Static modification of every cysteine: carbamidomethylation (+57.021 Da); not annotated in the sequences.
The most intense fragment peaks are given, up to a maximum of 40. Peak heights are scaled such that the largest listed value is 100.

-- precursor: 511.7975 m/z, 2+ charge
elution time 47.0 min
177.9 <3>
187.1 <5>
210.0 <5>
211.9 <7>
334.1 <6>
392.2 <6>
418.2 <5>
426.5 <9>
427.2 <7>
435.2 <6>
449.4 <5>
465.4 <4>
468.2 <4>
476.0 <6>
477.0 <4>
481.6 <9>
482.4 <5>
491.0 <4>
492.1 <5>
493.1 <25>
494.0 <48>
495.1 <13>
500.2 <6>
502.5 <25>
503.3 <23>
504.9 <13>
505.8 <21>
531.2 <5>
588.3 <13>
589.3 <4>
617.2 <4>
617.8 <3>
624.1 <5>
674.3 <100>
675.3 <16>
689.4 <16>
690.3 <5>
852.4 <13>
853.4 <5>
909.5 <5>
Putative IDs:
1. LGYTGLSLAK	99%
Modifications: none | Calculated mass: 1021.5808 Da | Explained intensity: 47% | Bonds covered: 6 of 9 | Measured neutral mass: 1021.580 Da | Order not shown by the fragments: S7-K10
Annotated peaks:
334.1  b3
418.2  y4
435.2  b4
492.1  b5
502.5  precursor-H2O^2
588.3  y6
589.3  y6 13C
674.3  b7-H2O
675.3  b7-H2O 13C
689.4  y7
690.3  y7 13C
852.4  y8
853.4  y8 13C
909.5  y9

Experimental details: Only two runs are present: one labelled as a control and one labelled 'PDSSalt', probably a salt treatment or a different sample type. Proteins were proteolysed with trypsin. Acquired with CID fragmentation. MS2 resolution: low (0.5 m/z tolerance).